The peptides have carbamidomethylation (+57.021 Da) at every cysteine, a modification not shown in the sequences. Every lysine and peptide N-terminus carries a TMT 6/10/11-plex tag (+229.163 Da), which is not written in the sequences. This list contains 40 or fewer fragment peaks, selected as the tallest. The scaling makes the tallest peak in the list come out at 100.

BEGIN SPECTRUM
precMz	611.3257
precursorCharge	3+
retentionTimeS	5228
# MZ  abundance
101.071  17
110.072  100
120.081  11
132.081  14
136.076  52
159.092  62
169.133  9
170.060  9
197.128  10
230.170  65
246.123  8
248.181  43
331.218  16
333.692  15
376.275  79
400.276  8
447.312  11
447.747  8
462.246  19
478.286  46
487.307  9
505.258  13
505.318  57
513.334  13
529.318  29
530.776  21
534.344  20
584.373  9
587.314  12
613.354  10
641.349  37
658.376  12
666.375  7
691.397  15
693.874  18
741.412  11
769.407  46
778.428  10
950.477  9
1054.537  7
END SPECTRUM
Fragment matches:
ion	m/z
Imm-Q	101.07
Imm-F	120.08
Imm-Y	136.08
Imm-W	159.09
cleaved tag	230.17
b1	331.22
y1	376.28
b2	478.29
y2-H2O	487.31
y2	505.32
y8-H2O^2	587.31
a3	613.35
b3	641.35
y3	691.40
a4	741.41
b4	769.41
y4	778.43
y6	950.48
b7	1054.54
Rank 1: TFYQIGDSWEK
Confidence: firm
Mods: only the fixed ones; Monoisotopic mass: 1830.9558 Da; Mass error: -0.3 ppm; Share of listed intensity explained: 59%; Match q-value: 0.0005; Organism: Bos taurus; Order taken from the database: G6-D7

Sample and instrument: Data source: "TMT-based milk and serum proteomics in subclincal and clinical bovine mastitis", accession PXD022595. The sample was prepared from Bos taurus. The sample: material: serum. The protease here was trypsin. Instrument for these spectra: Q Exactive.